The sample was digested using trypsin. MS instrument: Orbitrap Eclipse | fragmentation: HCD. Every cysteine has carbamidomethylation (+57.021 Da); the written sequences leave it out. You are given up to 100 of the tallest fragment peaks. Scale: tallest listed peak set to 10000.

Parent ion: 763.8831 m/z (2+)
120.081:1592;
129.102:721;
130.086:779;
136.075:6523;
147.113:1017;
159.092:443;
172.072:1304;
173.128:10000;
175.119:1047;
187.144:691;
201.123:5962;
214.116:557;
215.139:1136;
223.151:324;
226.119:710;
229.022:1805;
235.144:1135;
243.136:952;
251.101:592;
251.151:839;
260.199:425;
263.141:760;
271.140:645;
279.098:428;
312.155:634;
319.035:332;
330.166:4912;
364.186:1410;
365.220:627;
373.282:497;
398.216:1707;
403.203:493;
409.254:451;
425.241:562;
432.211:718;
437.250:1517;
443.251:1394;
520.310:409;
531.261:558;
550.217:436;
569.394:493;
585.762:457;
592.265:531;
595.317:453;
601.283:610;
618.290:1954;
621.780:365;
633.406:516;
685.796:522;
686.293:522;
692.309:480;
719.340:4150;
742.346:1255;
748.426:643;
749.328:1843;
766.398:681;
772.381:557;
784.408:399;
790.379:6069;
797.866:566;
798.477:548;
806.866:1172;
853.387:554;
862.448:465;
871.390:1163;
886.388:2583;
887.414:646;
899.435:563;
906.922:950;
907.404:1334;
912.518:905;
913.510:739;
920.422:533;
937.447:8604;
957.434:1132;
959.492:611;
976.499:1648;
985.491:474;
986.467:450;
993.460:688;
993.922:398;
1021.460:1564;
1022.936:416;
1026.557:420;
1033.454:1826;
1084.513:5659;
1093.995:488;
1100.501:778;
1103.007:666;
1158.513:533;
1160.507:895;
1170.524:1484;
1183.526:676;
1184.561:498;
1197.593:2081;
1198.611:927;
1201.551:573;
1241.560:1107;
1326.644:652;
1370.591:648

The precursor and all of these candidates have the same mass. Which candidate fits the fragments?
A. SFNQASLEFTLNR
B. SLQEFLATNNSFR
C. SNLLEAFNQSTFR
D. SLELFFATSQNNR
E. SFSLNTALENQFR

D
The counts of b and y ions that match are 1 for A, 3 for B, 2 for C, 13 for D and 1 for E.

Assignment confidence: 99%
Peak annotations: immonium F at 120.081 | a2 at 173.128 | y1 at 175.119 | b2 at 201.123 | b3-18 at 312.155 | b3 at 330.166 | y3 at 403.203 | b4-18 at 425.241 | b4 at 443.251 | y4 at 531.261 | y5 at 618.290 | y6 at 719.340 | y7 at 790.379 | y8-17 at 920.422 | y8 at 937.447 | y9 at 1084.513 | y10 at 1197.593 | y11 at 1326.644
Another precursor seems to contribute: SIYVGNVDYGATAEELEAHFHGCGSVNR (4+), giving b3 at 364.186 | y6 at 692.309 | y8 at 886.388 | y10 at 1170.524 | y11 at 1241.560 | y12 at 1370.591